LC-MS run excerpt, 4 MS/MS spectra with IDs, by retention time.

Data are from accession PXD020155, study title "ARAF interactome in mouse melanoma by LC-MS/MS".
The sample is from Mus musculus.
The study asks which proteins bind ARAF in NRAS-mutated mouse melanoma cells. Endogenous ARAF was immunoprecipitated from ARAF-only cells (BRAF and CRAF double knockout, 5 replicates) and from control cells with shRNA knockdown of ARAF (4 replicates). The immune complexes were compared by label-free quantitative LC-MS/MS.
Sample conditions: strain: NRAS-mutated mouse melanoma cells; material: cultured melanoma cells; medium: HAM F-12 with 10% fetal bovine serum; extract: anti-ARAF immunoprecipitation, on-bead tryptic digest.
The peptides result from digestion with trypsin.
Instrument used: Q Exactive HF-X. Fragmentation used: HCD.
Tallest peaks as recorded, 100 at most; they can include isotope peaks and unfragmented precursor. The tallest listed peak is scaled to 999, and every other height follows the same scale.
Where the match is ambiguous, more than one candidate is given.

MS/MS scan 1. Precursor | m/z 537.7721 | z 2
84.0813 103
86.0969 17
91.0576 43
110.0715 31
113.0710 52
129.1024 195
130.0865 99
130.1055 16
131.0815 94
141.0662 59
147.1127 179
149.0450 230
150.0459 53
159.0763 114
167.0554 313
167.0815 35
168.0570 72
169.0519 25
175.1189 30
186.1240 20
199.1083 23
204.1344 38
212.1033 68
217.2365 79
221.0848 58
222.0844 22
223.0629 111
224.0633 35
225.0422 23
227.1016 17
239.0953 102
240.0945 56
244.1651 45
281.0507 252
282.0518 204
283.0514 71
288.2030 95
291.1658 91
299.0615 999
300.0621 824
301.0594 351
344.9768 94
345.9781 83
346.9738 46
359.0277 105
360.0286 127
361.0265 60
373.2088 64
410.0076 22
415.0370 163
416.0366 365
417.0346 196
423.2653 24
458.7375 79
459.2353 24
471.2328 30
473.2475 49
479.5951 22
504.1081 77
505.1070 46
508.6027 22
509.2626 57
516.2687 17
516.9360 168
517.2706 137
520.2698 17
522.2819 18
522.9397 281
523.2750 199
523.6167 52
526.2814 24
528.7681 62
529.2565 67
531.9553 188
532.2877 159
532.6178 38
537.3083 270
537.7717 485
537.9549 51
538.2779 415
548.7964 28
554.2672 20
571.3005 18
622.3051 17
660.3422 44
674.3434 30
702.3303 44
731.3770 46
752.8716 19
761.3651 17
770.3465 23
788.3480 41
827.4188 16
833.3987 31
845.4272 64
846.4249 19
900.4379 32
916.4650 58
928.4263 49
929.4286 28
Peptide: GTANARMPEK (firm, 99%)
Elemental formula: C43H75N15O15S
Share of listed intensity explained: 25%
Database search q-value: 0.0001
Fragment matches:
84.0813,imm(K-NH3)
129.1024,y1-H2O+
130.0865,y1-NH3+
130.1055,y1-H2O+ isotope
131.0815,a2+
141.0662,b2-H2O+
147.1127,y1+
159.0763,b2+
212.1033,b3-H2O+
373.2088,y3+
458.7375,y8++
459.2353,y8++ isotope
509.2626,y9++
528.7681,precursor-H2O++
529.2565,precursor-NH3++
537.7717,precursor++
538.2779,precursor++ isotope
554.2672,b6-NH3+
571.3005,b6+
660.3422,y5+
674.3434,a7+
702.3303,b7+
731.3770,y6+
827.4188,y7-H2O+
845.4272,y7+
846.4249,y7+ isotope
900.4379,a9+
916.4650,y8+
928.4263,b9+
929.4286,b9+ isotope

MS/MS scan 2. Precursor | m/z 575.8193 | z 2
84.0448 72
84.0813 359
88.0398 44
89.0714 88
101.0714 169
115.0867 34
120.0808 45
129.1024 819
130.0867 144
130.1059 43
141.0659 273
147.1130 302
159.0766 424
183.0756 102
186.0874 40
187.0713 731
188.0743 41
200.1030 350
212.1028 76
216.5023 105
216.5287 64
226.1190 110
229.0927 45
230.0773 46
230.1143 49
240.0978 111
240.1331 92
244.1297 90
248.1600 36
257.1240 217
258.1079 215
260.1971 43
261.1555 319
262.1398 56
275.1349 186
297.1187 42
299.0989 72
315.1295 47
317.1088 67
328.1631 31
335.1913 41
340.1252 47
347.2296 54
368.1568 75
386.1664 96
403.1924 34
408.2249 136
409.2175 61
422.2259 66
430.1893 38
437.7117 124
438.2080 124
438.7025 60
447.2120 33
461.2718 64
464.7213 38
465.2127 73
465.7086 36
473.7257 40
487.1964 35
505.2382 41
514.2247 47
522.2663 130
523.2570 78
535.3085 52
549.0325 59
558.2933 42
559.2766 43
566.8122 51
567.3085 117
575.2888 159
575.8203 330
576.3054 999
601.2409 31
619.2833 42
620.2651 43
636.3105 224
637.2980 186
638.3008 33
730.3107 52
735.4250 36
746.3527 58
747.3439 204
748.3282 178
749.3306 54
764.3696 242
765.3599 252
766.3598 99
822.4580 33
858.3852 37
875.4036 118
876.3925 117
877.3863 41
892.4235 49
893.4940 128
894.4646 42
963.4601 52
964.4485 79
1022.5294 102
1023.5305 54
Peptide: KEASTVLSSTK (good, 90%)
Elemental formula: C48H87N13O19
Share of listed intensity explained: 24%
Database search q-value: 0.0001
Fragment matches:
84.0448,imm(E-H2O)
84.0813,imm(K-NH3)
129.1024,y1-H2O+
130.0867,y1-NH3+
130.1059,y1-H2O+ isotope
147.1130,y1+
240.1331,b2-H2O+
248.1600,y2+
335.1913,y3+
422.2259,y4+
535.3085,y5+
566.8122,precursor-H2O++
567.3085,precursor-NH3++
575.8203,precursor++
735.4250,y7+
822.4580,y8+
893.4940,y9+
1022.5294,y10+
1023.5305,y10+ isotope

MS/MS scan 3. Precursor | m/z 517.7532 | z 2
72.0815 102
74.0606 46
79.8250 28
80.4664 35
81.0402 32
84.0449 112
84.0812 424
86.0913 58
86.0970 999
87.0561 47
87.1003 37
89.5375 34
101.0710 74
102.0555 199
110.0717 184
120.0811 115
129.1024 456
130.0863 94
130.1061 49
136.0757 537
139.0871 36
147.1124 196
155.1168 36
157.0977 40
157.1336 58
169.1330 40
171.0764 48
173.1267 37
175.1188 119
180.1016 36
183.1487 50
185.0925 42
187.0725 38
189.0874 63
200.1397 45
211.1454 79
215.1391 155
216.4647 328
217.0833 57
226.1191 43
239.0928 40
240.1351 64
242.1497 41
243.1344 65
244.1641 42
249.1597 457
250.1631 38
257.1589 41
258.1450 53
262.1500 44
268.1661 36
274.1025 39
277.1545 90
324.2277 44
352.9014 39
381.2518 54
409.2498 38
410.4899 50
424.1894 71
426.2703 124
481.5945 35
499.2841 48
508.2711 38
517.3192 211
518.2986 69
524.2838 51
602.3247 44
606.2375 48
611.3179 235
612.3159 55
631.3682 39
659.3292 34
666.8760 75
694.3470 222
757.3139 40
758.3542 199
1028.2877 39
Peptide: YIM(+15.99)SYVSR (firm, 98%)
Elemental formula: C46H71N11O14S
Share of listed intensity explained: 40%
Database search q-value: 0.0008
Fragment matches:
72.0815,imm(V)
86.0970,imm(L/I)
87.1003,imm(L/I) isotope
136.0757,imm(Y)
175.1188,y1+
249.1597,a2+
250.1631,a2+ isotope
262.1500,y2+
277.1545,b2+
424.1894,b3+
524.2838,y4+
611.3179,y5+
612.3159,y5+ isotope
694.3470,y6-CH4SO+
758.3542,y6+

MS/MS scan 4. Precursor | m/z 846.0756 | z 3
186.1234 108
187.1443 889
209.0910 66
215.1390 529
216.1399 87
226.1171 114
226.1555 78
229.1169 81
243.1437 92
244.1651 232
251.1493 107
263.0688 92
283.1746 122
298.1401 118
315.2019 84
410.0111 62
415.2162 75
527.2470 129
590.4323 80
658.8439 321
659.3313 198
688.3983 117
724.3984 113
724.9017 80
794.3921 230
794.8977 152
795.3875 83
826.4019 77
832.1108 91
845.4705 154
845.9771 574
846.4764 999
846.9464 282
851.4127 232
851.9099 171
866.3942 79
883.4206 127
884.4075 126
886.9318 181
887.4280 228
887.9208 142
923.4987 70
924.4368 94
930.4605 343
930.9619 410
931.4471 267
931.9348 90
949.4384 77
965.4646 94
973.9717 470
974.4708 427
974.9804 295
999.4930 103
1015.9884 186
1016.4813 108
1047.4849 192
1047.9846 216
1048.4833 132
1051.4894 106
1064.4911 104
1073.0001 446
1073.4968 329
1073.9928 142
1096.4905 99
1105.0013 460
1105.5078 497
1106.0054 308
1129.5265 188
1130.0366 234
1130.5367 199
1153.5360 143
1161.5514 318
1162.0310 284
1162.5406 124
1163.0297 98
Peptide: TIIDM(+15.99)SSANGVDYVIMGMPHRGR (good, 90%)
Elemental formula: C106H174N32O34S3
Share of listed intensity explained: 55%
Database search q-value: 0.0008
Fragment matches:
187.1443,a2+
215.1390,b2+
216.1399,b2+ isotope
229.1169,int. ID
263.0688,int. DM(+15.99)
658.8439,y11++
794.3921,y14++
794.8977,y14++ isotope
851.4127,y15++
851.9099,y15++ isotope
886.9318,y16++
887.4280,y16++ isotope
924.4368,y8-NH3+
930.4605,y17++
930.9619,y17++ isotope
949.4384,b9+
965.4646,y18-NH3++
973.9717,y18++
974.4708,y18++ isotope
974.9804,y18++ 2nd isotope
1047.4849,y19++
1047.9846,y19++ isotope
1048.4833,y19++ 2nd isotope
1073.0001,y20-CH4SO++
1073.4968,y20-CH4SO++ isotope
1073.9928,y20-CH4SO++ 2nd isotope
1096.4905,y20-NH3++
1105.0013,y20++
1105.5078,y20++ isotope
1106.0054,y20++ 2nd isotope
1161.5514,y21++